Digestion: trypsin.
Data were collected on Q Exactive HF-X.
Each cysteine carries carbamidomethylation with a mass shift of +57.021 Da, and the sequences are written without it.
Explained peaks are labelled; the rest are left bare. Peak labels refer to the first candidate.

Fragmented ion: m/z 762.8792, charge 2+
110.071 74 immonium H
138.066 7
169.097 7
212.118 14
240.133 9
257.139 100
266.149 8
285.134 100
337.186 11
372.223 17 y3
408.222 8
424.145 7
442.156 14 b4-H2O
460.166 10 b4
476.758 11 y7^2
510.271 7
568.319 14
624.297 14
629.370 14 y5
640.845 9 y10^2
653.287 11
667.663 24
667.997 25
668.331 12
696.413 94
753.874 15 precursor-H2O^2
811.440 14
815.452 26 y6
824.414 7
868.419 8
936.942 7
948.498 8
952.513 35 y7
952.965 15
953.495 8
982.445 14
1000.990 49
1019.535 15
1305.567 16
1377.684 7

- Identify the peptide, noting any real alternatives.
  EDNTIHWTRPQK, high